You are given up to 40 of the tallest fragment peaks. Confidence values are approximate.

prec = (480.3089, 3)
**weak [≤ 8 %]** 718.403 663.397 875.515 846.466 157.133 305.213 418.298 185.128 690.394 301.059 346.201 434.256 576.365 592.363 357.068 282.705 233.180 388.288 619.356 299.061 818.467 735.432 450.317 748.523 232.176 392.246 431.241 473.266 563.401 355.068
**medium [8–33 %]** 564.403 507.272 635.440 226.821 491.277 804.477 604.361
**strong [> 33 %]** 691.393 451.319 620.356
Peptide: [TMTpro]-SDLALALK[TMTpro] (confidence 0.98)
Chemical formula: C53[13C]14H117N11[15N]4O18
Calculated monoisotopic mass: 1437.9052 Da
Error: -0.2 ppm
Matched intensity: 74%
Observed mass: 1437.905 Da
Order taken from the database: none
Peaks accounted for:
* 451.319 = y1
* 564.403 = y2
* 282.705 = y2^2+
* 635.440 = y3
* 748.523 = y4
* 392.246 = b1
* 507.272 = b2
* 620.356 = b3
* 691.393 = b4
* 804.477 = b5
* 875.515 = b6
* 592.363 = a3
* 663.397 = a4
* 157.133 = int LA-CO
* 185.128 = int LA
* 305.213 = cleaved tag

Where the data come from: The sample was digested using trypsin. Tandem mass spectra were obtained on Orbitrap Fusion Lumos.